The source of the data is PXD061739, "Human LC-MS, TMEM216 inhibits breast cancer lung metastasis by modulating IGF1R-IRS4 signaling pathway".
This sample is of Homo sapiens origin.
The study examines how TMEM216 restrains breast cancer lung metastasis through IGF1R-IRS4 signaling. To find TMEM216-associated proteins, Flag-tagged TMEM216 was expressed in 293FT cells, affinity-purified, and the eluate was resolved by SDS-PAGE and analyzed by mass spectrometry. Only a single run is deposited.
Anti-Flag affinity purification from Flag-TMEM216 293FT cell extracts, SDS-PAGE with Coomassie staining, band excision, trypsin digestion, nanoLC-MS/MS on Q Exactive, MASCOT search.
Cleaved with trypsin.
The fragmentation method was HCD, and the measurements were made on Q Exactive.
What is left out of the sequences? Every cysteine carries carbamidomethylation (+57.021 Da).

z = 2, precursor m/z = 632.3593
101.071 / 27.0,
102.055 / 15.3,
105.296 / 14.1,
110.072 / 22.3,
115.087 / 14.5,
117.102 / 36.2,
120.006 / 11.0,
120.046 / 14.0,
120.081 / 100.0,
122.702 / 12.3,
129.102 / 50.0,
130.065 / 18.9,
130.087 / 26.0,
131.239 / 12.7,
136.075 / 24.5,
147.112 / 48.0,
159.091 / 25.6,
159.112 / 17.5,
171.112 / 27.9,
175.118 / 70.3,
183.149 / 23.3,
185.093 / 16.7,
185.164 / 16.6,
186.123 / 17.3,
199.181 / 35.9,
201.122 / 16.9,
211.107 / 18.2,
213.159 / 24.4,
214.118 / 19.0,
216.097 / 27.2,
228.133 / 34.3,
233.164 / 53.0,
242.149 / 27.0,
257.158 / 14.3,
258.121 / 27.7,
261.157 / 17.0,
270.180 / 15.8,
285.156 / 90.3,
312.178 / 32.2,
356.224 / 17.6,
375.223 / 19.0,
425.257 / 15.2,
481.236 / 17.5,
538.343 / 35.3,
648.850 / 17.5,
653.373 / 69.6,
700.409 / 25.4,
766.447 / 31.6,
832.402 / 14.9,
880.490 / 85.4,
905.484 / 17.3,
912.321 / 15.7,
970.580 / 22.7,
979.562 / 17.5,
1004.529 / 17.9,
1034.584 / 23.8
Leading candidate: LGNVNIDIIHR
Confidence in the match: very high
Calculated mass: 1262.7095 Da
Precursor mass error: -4.3 ppm
Share of listed intensity explained: 35%
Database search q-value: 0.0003
From protein: Small subunit processome component 20 homolog (UTP20, O75691)
Position in protein: 23-33
Precursor neutral mass: 1262.704 Da
Residues the ladder does not order: L1-G2
Interpreted peaks: 110.072 is immonium H, 171.112 is b2, 175.118 is y1, 257.158 is a3, 285.156 is b3, 312.178 is y2, 375.223 is y6-NH3++, 425.257 is y3, 481.236 is b5-NH3, 538.343 is y4, 653.373 is y5, 766.447 is y6, 880.490 is y7, 979.562 is y8